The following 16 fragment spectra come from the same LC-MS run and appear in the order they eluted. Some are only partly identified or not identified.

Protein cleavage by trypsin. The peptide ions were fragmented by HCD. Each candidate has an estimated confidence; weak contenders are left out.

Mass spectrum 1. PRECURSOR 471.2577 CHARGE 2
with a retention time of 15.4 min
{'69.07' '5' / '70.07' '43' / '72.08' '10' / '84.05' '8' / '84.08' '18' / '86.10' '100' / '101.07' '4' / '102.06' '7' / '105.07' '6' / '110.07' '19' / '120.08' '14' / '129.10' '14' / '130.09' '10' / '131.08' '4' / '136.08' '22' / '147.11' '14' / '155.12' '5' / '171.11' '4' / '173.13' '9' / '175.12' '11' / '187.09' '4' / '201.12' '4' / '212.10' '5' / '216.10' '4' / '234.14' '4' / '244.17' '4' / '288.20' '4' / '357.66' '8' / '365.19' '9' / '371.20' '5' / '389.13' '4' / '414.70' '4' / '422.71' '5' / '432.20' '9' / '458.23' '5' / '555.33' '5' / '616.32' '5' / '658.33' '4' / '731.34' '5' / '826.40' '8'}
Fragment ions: no assignments
Interpretation: no confident match

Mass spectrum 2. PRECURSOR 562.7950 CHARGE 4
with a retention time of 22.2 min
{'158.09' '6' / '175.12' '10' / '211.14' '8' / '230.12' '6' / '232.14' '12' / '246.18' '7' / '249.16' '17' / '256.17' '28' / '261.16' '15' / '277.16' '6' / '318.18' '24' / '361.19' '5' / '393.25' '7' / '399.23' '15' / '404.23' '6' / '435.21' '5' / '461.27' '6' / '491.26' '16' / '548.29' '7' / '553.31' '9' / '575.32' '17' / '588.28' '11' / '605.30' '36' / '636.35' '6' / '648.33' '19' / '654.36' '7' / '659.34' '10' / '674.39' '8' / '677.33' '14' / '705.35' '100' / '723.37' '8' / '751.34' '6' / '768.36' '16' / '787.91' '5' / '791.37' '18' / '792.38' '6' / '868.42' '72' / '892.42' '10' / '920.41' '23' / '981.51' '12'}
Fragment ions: 261.16 -> y3 | 461.27 -> y5 | 575.32 -> y6 | 674.39 -> y7 | 399.23 -> b3 | 553.31 -> b5 | 277.16 -> b5++ | 654.36 -> b6 | 981.51 -> b9 | 491.26 -> b9++ | 659.34 -> b12++ | 723.37 -> b13++ | 636.35 -> b6-H2O | 230.12 -> internal-GTA
Interpretation: RIEPGTAQQHAQQQVNSIGGK as its M+1 isotope
Match confidence: 85%
Other contenders: RIEPGTAQQHAQQQ(deam)VNSIGGK (prob. 10%)
A deamidated peptide is hard to tell from a heavier isotope of the unmodified one.
Mods: none
Share of listed intensity explained: 23%

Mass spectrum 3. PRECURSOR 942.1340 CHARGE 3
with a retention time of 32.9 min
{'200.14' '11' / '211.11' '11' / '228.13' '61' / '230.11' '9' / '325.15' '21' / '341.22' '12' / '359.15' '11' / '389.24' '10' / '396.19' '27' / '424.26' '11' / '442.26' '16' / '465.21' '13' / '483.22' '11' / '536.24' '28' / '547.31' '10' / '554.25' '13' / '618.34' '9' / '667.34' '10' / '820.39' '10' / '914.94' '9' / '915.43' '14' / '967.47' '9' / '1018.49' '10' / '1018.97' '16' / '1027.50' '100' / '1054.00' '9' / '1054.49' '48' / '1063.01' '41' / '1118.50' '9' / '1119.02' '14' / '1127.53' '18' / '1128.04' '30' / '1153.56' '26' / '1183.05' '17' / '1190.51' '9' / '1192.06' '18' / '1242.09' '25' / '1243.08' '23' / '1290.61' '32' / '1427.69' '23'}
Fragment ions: 820.39 -> y9 | 967.47 -> y10 | 1054.49 -> y11 | 1153.56 -> y12 | 1290.61 -> y13 | 1427.69 -> y14 | 914.94 -> y18++ | 1027.50 -> y20++ | 1063.01 -> y21++ | 1127.53 -> y22++ | 1242.09 -> y24++ | 228.13 -> b2 | 341.22 -> b3 | 442.26 -> b4 | 1018.49 -> y20-H2O++ | 1018.97 -> y20-NH3++ | 1054.00 -> y21-H2O++ | 1119.02 -> y22-NH3++ | 1183.05 -> y23-NH3++ | 211.11 -> b2-NH3 | 424.26 -> b4-H2O | 200.14 -> a2 | 230.11 -> internal-TQ | 359.15 -> internal-TQE | 915.43 -> y18++ isotope | 1128.04 -> y22++ isotope
Interpretation: LNLTQEAPQNTSVHHVSFSSGGASAQR as its M+1 isotope
Match confidence: 99%
Other contenders: none
Mods: none
Share of listed intensity explained: 74%

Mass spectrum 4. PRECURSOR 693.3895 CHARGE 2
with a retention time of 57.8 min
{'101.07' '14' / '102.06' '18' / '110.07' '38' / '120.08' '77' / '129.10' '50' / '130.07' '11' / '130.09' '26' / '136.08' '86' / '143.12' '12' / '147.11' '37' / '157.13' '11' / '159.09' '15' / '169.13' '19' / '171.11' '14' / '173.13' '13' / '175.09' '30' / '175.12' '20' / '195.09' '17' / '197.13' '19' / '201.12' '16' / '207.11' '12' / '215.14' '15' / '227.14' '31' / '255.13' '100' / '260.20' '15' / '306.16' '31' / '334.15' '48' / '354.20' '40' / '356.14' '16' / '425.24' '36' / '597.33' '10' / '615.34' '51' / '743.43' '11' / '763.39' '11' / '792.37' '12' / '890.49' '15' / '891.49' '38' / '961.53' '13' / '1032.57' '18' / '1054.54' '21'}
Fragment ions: 147.11 -> y1 | 260.20 -> y2 | 615.34 -> y5 | 743.43 -> y6 | 890.49 -> y7 | 961.53 -> y8 | 1032.57 -> y9 | 255.13 -> b2 | 354.20 -> b3 | 425.24 -> b4 | 129.10 -> y1-H2O | 130.09 -> y1-NH3 | 597.33 -> y5-H2O | 227.14 -> a2 | 143.12 -> internal-VA-CO | 171.11 -> internal-VA | 356.14 -> internal-PEE | 102.06 -> Imm-E | 120.08 -> Imm-F
Interpretation: (+26)-LDVAAFKPEELK
Match confidence: 90%
Other contenders: none
Mods: an acetaldehyde adduct on the N-terminus
Share of listed intensity explained: 54%

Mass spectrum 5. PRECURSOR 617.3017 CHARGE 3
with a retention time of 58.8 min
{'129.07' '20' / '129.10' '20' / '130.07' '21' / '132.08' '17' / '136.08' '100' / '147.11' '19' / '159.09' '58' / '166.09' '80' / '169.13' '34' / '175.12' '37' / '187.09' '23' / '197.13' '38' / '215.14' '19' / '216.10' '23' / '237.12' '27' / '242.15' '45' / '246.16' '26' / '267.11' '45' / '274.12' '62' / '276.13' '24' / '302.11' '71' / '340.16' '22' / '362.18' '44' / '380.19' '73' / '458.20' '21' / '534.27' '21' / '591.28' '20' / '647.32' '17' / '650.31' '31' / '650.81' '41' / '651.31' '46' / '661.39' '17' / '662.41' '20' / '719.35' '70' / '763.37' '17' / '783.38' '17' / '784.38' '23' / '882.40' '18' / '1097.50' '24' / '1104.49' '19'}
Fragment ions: 166.09 -> y1 | 237.12 -> y2 | 267.11 -> b2 | 380.19 -> b3 | 534.27 -> b5 | 591.28 -> b6 | 719.35 -> b7 | 882.40 -> b8 | 1097.50 -> b10 | 362.18 -> b3-H2O | 340.16 -> internal-PGGQ | 136.08 -> Imm-Y
Interpretation: HEIPGGQYTNLQFQAF
Match confidence: 99%
Other contenders: none
Mods: none
Share of listed intensity explained: 40%

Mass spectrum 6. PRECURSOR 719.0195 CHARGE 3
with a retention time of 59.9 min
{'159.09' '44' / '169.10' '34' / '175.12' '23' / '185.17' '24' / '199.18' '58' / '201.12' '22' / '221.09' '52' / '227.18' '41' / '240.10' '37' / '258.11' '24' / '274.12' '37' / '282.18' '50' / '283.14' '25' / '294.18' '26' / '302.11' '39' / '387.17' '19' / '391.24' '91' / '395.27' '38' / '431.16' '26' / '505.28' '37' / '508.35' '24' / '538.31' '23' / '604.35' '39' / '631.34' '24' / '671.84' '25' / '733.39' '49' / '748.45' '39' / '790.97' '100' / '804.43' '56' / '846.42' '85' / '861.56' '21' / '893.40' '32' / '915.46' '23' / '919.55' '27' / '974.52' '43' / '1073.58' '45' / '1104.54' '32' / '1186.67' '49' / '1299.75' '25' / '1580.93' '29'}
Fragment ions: 294.18 -> y2 | 391.24 -> y3 | 505.28 -> y4 | 604.35 -> y5 | 733.39 -> y6 | 804.43 -> y7 | 1104.54 -> y10 | 227.18 -> b2 | 631.34 -> b5 | 915.46 -> y8-NH3 | 199.18 -> a2
Interpretation: LIEQFYQ(deam)QGDQAEVNPFK
Match confidence: 45%
Other contenders: LIEQFYQQ(deam)GDQAEVNPFK (prob. 35%); LIEQFYQQGDQAEVNPFK as its M+1 isotope (prob. 15%)

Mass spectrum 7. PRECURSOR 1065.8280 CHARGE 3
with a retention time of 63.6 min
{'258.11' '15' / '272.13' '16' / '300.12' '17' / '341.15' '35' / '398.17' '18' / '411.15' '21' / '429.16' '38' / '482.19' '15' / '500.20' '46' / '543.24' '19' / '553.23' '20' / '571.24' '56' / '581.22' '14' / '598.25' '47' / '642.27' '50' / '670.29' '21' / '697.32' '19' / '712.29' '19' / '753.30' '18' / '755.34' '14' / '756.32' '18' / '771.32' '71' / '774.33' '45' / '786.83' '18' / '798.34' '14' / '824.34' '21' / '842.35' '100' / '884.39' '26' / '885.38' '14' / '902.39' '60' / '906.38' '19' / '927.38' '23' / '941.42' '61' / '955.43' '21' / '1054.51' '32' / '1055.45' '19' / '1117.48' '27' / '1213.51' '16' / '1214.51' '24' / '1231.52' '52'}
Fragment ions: 774.33 -> b7 | 902.39 -> b8 | 1117.48 -> b10 | 1231.52 -> b11 | 941.42 -> y10-H2O | 756.32 -> b7-H2O | 884.39 -> b8-H2O | 885.38 -> b8-NH3 | 1213.51 -> b11-H2O | 1214.51 -> b11-NH3 | 258.11 -> internal-EGA | 272.13 -> internal-EAA | 300.12 -> internal-PDS | 341.15 -> internal-PNE | 398.17 -> internal-PNEG | 429.16 -> internal-PDSE | 500.20 -> internal-PDSEA | 571.24 -> internal-PDSEAA | 598.25 -> internal-PNEGAE
Interpretation: EFEDGPVQSQNPNEGAEVVIPDSEAAAEAVP
Match confidence: 60%
Other contenders: other (prob. 40%)

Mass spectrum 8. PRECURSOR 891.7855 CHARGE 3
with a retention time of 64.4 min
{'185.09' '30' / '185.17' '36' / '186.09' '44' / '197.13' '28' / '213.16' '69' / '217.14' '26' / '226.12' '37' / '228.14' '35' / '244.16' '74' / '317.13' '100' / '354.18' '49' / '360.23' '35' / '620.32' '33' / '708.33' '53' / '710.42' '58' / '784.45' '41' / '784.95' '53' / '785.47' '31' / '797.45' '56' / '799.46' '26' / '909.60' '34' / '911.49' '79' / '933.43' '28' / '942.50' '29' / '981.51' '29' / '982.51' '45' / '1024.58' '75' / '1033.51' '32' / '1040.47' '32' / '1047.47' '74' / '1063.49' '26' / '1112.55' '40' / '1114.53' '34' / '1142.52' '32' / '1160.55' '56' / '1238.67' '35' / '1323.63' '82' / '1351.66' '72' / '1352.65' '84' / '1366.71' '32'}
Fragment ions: 244.16 -> y2 | 710.42 -> y6 | 797.45 -> y7 | 911.49 -> y8 | 1024.58 -> y9 | 354.18 -> b5-H2O
Interpretation: AGSGVELTGFNWSGGEVINSPQQLPK as its M+1 isotope
Match confidence: 90%
Other contenders: none
Mods: none
Share of listed intensity explained: 21%

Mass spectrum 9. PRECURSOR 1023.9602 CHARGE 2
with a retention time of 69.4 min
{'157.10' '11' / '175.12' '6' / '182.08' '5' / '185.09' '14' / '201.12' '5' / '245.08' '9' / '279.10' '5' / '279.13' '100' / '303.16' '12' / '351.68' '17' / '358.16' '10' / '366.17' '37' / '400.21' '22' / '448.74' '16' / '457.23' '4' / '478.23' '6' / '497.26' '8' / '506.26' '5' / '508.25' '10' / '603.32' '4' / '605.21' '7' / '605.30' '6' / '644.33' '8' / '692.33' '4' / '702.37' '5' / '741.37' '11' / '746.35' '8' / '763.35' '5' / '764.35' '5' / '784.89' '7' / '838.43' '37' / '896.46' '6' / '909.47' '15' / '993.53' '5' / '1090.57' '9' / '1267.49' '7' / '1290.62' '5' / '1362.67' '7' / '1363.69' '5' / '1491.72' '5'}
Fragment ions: 182.08 -> y1 | 279.13 -> y2 | 366.17 -> y3 | 909.47 -> y8 | 764.35 -> b7 | 1267.49 -> b12 | 358.16 -> internal-DEI
Interpretation: EGEFSLTGSDDEITSISPY
Match confidence: 90%
Other contenders: none
Mods: none
Share of listed intensity explained: 38%

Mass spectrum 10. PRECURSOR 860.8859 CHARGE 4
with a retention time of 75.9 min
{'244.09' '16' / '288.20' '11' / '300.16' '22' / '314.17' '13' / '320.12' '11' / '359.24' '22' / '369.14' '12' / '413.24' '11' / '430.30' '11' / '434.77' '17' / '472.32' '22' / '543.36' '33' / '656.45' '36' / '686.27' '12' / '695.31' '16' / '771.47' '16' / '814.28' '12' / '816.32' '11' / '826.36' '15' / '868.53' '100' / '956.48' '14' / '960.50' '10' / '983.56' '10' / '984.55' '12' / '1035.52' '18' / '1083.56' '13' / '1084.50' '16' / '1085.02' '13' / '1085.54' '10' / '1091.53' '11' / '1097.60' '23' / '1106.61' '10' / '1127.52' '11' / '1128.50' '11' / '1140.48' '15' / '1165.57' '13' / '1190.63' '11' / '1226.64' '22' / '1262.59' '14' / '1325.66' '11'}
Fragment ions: 288.20 -> y2 | 359.24 -> y3 | 472.32 -> y4 | 543.36 -> y5 | 656.45 -> y6 | 771.47 -> y7 | 868.53 -> y8 | 434.77 -> y8++ | 983.56 -> y9 | 1097.60 -> y10 | 1226.64 -> y11 | 244.09 -> b2 | 686.27 -> b7 | 816.32 -> b8-NH3 | 300.16 -> internal-DLA | 413.24 -> internal-DLAL
Interpretation: NEDGQAAFGGGGNGMDNAFGMDVENDPDLALALR as its M+2 isotope
Match confidence: 75%
Other contenders: NEDGQAAFGGGGN(deam)GMDNAFGMDVENDPDLALALR as its M+1 isotope (prob. 10%); other (prob. 15%)
A deamidated peptide is hard to tell from a heavier isotope of the unmodified one.

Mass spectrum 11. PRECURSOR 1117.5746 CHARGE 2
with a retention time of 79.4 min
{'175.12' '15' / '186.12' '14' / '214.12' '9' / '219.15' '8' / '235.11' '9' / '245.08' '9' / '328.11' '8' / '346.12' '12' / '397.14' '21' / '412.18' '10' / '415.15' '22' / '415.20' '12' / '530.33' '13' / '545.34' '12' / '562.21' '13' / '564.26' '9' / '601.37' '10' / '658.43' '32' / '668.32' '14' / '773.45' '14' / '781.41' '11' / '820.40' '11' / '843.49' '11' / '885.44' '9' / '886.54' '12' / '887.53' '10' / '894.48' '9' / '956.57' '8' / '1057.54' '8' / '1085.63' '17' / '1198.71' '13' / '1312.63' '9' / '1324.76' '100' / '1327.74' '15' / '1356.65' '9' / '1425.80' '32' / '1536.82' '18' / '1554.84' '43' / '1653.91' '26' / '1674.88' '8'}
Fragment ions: 175.12 -> y1 | 545.34 -> y5 | 658.43 -> y6 | 773.45 -> y7 | 886.54 -> y8 | 1324.76 -> y12 | 1425.80 -> y13 | 1554.84 -> y14 | 1653.91 -> y15 | 245.08 -> b2 | 346.12 -> b3 | 1536.82 -> y14-H2O | 328.11 -> b3-H2O | 415.15 -> b4-H2O | 562.21 -> b5-H2O | 235.11 -> internal-SF
Interpretation: DETSFVETPNNILDLSIAVR as its M+1 isotope
Match confidence: 99%
Other contenders: none
Mods: none
Share of listed intensity explained: 58%

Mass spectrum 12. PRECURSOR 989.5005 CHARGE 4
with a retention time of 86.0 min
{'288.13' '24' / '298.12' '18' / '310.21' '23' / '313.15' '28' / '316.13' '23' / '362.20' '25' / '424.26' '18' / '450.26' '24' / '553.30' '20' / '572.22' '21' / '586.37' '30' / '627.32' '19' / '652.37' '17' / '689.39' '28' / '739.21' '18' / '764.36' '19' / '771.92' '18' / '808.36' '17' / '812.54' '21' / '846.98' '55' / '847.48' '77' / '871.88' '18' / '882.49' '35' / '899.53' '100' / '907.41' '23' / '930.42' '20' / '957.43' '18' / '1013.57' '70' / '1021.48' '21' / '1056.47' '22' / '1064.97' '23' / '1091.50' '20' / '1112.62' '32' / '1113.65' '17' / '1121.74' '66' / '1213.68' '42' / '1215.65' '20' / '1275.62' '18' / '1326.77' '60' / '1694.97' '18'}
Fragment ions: 362.20 -> y3 | 689.39 -> y6 | 899.53 -> y8 | 450.26 -> y8++ | 1013.57 -> y9 | 1112.62 -> y10 | 1213.68 -> y11 | 1326.77 -> y12 | 1275.62 -> y35+++ | 316.13 -> b2 | 1064.97 -> b19++ | 882.49 -> y8-NH3 | 298.12 -> b2-H2O | 1056.47 -> b19-NH3++ | 288.13 -> a2 | 310.21 -> internal-PIV | 313.15 -> internal-PSQ | 424.26 -> internal-VNPI
Interpretation: EWPSQPHEQTFTGEGFAQAVEGTIITVNPIVEVSQK as its M+1 isotope
Match confidence: 90%
Other contenders: none
Mods: none
Share of listed intensity explained: 52%

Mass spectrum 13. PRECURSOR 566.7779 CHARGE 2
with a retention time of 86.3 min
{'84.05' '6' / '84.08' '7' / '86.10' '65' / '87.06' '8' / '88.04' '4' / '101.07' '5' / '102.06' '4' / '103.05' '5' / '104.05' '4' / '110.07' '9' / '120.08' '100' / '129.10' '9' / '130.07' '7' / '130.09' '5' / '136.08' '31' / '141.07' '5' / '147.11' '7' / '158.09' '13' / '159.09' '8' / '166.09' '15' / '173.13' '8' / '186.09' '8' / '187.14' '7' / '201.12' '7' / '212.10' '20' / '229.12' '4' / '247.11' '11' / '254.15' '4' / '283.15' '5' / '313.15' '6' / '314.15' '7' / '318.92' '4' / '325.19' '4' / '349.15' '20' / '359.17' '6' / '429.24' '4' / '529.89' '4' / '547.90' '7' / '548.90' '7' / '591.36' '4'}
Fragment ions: 166.09 -> y1 | 313.15 -> y2 | 186.09 -> b2 | 349.15 -> b3 | 87.06 -> a1 | 158.09 -> a2 | 212.10 -> internal-PN | 325.19 -> internal-LPN | 359.17 -> internal-PNF | 86.10 -> Imm-L/I | 120.08 -> Imm-F | 136.08 -> Imm-Y
Interpretation: NAYFLPNFF
Match confidence: 25%
Other contenders: other (prob. 75%)

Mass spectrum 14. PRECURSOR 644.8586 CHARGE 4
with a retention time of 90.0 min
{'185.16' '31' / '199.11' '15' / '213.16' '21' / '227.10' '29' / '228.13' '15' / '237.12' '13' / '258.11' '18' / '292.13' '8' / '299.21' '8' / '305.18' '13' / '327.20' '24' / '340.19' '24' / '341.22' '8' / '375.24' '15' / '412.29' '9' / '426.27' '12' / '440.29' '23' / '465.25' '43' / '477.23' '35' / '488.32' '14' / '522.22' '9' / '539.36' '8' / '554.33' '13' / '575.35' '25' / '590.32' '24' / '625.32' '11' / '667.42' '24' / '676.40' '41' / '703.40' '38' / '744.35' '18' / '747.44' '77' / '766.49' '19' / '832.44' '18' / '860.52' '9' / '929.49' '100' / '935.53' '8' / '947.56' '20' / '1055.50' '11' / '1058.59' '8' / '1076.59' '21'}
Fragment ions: 305.18 -> y3 | 477.23 -> y5 | 590.32 -> y6 | 703.40 -> y7 | 832.44 -> y8 | 929.49 -> y9 | 465.25 -> y9++ | 213.16 -> b2 | 327.20 -> b4 | 440.29 -> b5 | 539.36 -> b6 | 667.42 -> b7 | 766.49 -> b8 | 185.16 -> a2 | 299.21 -> a4 | 412.29 -> a5 | 199.11 -> internal-PE-CO | 227.10 -> internal-PE | 228.13 -> internal-VQ | 258.11 -> internal-QE | 292.13 -> internal-YQ | 340.19 -> internal-PEL | 341.22 -> internal-IVQ | 522.22 -> internal-TYQE | 625.32 -> internal-PELIGD
Interpretation: IVGGIVQVITYQEFVPELIGDASK as its M+1 isotope
Match confidence: 98%
Other contenders: none
Mods: none
Share of listed intensity explained: 65%

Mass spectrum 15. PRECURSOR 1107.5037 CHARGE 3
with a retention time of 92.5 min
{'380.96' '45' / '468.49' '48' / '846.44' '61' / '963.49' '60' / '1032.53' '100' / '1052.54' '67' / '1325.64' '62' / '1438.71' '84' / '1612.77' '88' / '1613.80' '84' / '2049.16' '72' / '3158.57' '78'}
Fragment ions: 1032.53 -> y8 | 1052.54 -> y18++
Interpretation: DDDSFLYDEDPPAYLSESNIWLNTLEEK as its M+2 isotope
Match confidence: 55%
Other contenders: other (prob. 45%)

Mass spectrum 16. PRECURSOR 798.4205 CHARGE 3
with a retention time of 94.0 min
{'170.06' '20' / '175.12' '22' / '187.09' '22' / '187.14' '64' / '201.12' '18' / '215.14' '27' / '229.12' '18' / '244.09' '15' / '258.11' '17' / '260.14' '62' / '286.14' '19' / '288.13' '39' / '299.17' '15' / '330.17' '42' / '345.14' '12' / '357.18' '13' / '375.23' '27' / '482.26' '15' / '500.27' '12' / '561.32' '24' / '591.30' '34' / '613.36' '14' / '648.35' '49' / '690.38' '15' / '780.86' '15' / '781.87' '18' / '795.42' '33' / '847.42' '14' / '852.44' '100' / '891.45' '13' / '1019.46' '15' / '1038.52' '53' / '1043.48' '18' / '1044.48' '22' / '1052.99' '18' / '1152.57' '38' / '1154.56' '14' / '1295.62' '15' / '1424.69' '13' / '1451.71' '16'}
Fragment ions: 175.12 -> y1 | 561.32 -> y5 | 648.35 -> y6 | 795.42 -> y7 | 852.44 -> y8 | 1038.52 -> y9 | 1152.57 -> y10 | 1451.71 -> y13 | 215.14 -> b2 | 330.17 -> b3 | 500.27 -> b5 | 613.36 -> b6 | 482.26 -> b5-H2O | 187.14 -> a2 | 201.12 -> internal-ID-CO | 229.12 -> internal-ID | 258.11 -> internal-AAD | 286.14 -> internal-DIG | 299.17 -> internal-ALN | 345.14 -> internal-SAAD
Interpretation: TIDIGLVSAADALNWGFSGVMVR as its M+1 isotope
Match confidence: 99%
Other contenders: none
Mods: none
Share of listed intensity explained: 59%